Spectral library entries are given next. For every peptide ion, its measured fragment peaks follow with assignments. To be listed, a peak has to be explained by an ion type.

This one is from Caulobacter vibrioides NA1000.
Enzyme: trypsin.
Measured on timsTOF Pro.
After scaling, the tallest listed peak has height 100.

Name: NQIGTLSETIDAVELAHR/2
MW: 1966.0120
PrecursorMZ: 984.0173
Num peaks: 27
243.107 4 b2
312.180 2 y2
356.191 9 b3
383.218 3 y3
496.250 6 b5-H2O
496.300 5 y4
497.241 2 b5-NH3
514.263 7 b5
599.351 5 a6
609.325 6 b6-H2O
625.342 13 y5
627.335 7 b6
696.365 4 b7-H2O
714.371 2 b7
724.415 5 y6
795.447 10 y7
862.962 7 y16 2+
910.475 9 y8
974.996 3 prec-H2O 2+
1023.566 2 y9
1124.608 5 y10
1253.653 2 y11
1254.652 2 y11 13C
1340.675 3 y12
1453.741 2 y13
1611.840 6 y15
1967.016 100 prec
How sure: 99%

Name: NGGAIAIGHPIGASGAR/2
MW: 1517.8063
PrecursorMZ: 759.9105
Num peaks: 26
229.091 3 b3
300.129 8 b4
303.177 1 y3
385.217 2 a5
413.211 4 b5
456.258 1 a6
467.223 5 b6-NH3
484.251 7 b6
518.270 5 y6
580.310 2 b7-NH3
597.334 4 b7
610.347 4 y13 2+
631.357 1 y7
637.332 1 b15 2+
654.356 1 b8
711.370 1 y8-NH3
728.404 24 y8
763.419 3 a9
791.418 9 b9
865.463 6 y9
922.483 17 y10
1035.566 7 y11
1106.604 12 y12
1290.730 2 y14
1347.753 3 y15
1518.812 100 prec
How sure: 85%
Lower-ranked matches: NGGAIALGHPLGASGAR (confidence 10%)

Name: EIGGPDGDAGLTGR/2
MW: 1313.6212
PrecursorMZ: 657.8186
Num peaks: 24
215.138 7 a2
225.122 7 b2-H2O
282.144 5 b3-H2O
327.129 9 internal-GGPD
333.188 24 y3
339.164 7 b4-H2O
357.177 4 b4
385.135 5 internal-PDGD
446.269 8 y4
456.176 3 internal-PDGDA
503.294 27 y5
551.249 4 b6-H2O
574.330 40 y6
593.297 5 y13 2+
689.356 7 y7
746.377 44 y8
861.406 17 y9
940.451 9 y10-H2O
958.457 100 y10
997.470 12 y11-H2O
1015.481 46 y11
1054.498 17 y12-H2O
1072.503 84 y12
1314.626 32 prec
How sure: 99%